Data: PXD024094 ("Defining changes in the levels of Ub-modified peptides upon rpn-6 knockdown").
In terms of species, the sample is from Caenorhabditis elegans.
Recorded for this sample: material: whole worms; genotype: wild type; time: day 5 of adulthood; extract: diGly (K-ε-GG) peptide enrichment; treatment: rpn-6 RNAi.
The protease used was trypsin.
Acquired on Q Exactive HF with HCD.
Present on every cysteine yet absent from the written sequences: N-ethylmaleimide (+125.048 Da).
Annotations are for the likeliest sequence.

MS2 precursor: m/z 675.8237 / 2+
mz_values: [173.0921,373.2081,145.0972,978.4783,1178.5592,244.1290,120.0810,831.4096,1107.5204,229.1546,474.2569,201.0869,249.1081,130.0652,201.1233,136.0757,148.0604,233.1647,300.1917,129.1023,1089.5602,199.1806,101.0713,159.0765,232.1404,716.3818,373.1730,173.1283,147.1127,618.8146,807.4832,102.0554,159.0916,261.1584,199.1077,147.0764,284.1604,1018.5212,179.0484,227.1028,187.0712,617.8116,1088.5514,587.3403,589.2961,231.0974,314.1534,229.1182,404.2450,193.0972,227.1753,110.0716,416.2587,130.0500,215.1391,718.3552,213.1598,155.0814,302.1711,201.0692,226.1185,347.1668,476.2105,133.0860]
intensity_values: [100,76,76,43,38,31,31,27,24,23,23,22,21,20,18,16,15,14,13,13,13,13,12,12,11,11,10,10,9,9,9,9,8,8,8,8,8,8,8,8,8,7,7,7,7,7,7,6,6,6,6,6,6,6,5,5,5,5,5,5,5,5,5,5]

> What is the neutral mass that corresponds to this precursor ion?
Result 1349.633 Da; calc: (m/z − 1.00728) × 2.

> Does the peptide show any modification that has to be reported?
No, none to report.

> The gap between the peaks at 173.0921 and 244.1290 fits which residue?
The spacing of 71.0369 matches alanine (A), whose residue mass is 71.0371.

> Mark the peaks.
102.0554 imm. E | 120.0810 imm. F | 129.1023 y1-H2O | 145.0972 a2 | 147.1127 y1 | 155.0814 b2-H2O | 173.0921 b2 | 199.1077 internal TP | 201.0869 internal AE | 215.1391 internal LT | 226.1185 b3-H2O | 227.1028 internal PE | 244.1290 b3 | 373.1730 b4 | 373.2081 y3 | 474.2569 y4 | 587.3403 y5 | 716.3818 y6 | 831.4096 y7 | 978.4783 y8 | 1107.5204 y9 | 1178.5592 y10

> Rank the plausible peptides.
TAAEFDELTPEK
Reliability: very high

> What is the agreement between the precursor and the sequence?
m/z (calc) = 675.8248; error = -1.6 ppm.

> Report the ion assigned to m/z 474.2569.
For m/z 474.2569, the assignment is y4: the last 4 residues (TPEK), charge 1+.